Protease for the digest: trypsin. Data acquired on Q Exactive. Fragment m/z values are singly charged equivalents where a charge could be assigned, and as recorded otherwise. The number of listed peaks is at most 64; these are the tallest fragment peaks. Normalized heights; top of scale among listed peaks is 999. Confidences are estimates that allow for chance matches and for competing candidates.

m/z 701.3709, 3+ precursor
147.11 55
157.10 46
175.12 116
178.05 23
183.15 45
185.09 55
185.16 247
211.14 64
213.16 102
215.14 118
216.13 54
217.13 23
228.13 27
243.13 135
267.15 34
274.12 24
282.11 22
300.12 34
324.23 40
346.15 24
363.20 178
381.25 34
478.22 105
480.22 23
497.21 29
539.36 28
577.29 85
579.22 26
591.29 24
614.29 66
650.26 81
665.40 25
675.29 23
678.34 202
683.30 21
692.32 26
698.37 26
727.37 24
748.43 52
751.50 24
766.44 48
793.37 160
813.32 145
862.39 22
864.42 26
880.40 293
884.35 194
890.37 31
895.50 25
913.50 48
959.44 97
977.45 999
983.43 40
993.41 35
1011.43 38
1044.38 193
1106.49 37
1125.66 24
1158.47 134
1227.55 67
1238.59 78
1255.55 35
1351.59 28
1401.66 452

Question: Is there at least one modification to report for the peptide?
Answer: Nope.

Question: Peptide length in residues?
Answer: 20 residues long.

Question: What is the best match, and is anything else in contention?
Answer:
- VISKPLLGSTEPSDTVDSTR (0.99)

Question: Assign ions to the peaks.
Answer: 175.12 [y1]; 363.20 [y3]; 478.22 [y4]; 577.29 [y5]; 678.34 [y6]; 793.37 [y7]; 880.40 [y8]; 977.45 [y9]; 1106.49 [y10]; 1351.59 [y13]; 213.16 [b2]; 751.50 [b7]; 1125.66 [b11]; 862.39 [y8-H2O]; 959.44 [y9-H2O]; 480.22 [y9-H2O++]; 185.16 [a2]; 157.10 [internal-PS-CO]; 183.15 [internal-PL-CO]; 185.09 [internal-PS]; 211.14 [internal-PL]; 216.13 [internal-SK]; 282.11 [internal-PSD-H2O]; 300.12 [internal-PSD]; 324.23 [internal-PLL]; 381.25 [internal-PLLG]